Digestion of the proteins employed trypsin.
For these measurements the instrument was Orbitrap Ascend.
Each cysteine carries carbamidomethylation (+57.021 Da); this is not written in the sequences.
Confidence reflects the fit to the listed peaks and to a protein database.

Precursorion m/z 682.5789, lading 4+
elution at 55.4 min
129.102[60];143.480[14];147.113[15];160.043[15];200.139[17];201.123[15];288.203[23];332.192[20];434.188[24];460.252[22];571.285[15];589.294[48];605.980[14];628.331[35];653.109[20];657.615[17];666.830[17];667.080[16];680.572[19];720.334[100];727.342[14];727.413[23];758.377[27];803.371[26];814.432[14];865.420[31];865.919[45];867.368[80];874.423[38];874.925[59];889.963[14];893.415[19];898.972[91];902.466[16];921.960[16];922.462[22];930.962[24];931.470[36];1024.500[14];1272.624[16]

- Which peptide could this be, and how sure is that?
  AKAELDVSESELKDMTIM[+15.9949]MEQGQK
Reliability: probable, 95%

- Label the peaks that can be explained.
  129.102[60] y1-18;143.480[14] n/a;147.113[15] y1;160.043[15] n/a;200.139[17] b2;201.123[15] n/a;288.203[23] n/a;332.192[20] y3;434.188[24] y7^2+;460.252[22] y4;571.285[15] y5-18;589.294[48] y5;605.980[14] n/a;628.331[35] b6;653.109[20] n/a;657.615[17] n/a;666.830[17] n/a;667.080[16] n/a;680.572[19] n/a;720.334[100] y6;727.342[14] n/a;727.413[23] n/a;758.377[27] b14^2+;803.371[26] y7-64;814.432[14] b8;865.420[31] b16-18^2+;865.919[45] b16-17^2+;867.368[80] y7;874.423[38] b16^2+;874.925[59] b16^2+ 13C;889.963[14] n/a;893.415[19] n/a;898.972[91] n/a;902.466[16] n/a;921.960[16] b17-18^2+;922.462[22] b17-17^2+;930.962[24] b17^2+;931.470[36] b17^2+ 13C;1024.500[14] n/a;1272.624[16] b12